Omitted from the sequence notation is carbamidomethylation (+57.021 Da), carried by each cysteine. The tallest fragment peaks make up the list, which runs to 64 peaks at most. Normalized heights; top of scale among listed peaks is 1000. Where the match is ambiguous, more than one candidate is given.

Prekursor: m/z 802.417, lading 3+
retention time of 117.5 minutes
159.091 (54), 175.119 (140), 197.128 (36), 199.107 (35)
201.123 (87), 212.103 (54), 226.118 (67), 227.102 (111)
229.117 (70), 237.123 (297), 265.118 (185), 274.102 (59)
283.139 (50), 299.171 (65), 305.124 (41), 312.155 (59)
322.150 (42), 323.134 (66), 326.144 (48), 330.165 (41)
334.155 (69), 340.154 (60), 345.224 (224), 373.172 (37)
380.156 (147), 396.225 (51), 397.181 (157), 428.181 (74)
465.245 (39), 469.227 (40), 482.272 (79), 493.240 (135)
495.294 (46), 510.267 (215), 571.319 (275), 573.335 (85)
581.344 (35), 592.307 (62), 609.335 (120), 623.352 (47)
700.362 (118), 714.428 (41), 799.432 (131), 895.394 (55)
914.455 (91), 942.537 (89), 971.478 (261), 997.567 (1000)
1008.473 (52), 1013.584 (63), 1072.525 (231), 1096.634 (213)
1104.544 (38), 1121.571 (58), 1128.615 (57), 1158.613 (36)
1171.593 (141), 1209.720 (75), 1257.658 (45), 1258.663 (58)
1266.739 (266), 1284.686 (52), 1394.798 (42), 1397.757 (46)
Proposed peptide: TYYAPNNAILIVTGDVEPEAVR
Posterior probability: 99%
Molecular formula: C108H169N27O35
Theoretical neutral mass: 2404.2274 Da
Bond coverage: 14 of 21
Protein: Peptidase, M16 family (SPO3371, Q5LN41)
Protein's organism: Ruegeria pomeroyi
Observed mass: 2404.229 Da
Order not shown by the fragments: T1-Y2, A4-A8, P18-E19, A20-V21
Peak annotations: 175.119 is y1, 237.123 is a2, 265.118 is b2, 274.102 is int(TGD), 283.139 is int(APN), 299.171 is int(NAI), 326.144 is int(PNN), 345.224 is y3, 373.172 is int(VTGD), 397.181 is int(APNN), 428.181 is b3, 510.267 is int(PNNAI), 571.319 is y5, 623.352 is int(PNNAIL), 700.362 is y6, 799.432 is y7, 895.394 is b8, 914.455 is y8, 971.478 is y9, 1008.473 is b9, 1072.525 is y10, 1104.544 is b10-NH3, 1121.571 is b10, 1171.593 is y11, 1284.686 is y12, 1397.757 is y13

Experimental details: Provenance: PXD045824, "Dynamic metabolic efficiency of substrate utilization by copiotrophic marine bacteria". Organisms in this study: Alteromonas macleodii and Ruegeria pomeroyi DSS-3. The digesting enzyme was trypsin. Spectrometer: Orbitrap Fusion.